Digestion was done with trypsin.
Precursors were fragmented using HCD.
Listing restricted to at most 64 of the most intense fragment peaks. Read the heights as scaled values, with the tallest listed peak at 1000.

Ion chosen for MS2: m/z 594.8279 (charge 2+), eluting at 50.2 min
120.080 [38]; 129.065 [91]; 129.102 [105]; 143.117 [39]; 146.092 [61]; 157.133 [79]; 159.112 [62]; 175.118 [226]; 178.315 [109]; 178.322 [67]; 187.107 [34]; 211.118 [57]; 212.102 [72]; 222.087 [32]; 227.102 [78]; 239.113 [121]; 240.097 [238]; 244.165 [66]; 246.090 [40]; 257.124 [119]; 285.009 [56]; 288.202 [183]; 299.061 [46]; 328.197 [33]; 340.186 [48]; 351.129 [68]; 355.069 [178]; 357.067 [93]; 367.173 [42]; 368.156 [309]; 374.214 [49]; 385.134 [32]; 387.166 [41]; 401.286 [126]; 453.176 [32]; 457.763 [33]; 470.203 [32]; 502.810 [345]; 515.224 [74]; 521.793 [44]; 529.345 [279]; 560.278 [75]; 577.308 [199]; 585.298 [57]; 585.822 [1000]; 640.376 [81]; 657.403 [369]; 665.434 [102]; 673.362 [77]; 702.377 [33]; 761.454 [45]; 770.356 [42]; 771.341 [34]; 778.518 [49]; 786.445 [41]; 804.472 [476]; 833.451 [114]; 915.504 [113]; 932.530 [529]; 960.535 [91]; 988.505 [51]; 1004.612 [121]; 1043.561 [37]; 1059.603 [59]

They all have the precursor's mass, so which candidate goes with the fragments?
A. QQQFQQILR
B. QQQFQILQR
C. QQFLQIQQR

The answer is QQQFQQILR, option A. Ion matches (b and y): 8 for A, 6 for B and 3 for C.

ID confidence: 0.99
Assignments: {"585.822": "precursor-H2O^2", "932.530": "y7", "804.472": "y6", "657.403": "y5", "368.156": "b3-NH3", "529.345": "y4", "240.097": "b2-NH3", "175.118": "y1", "288.202": "y2", "401.286": "y3", "239.113": "b2-H2O", "257.124": "b2", "915.504": "y7-NH3", "640.376": "y5-NH3", "515.224": "b4-NH3", "367.173": "b3-H2O", "770.356": "b6-H2O", "120.080": "imm. F", "1043.561": "y8-NH3", "771.341": "b6-NH3"}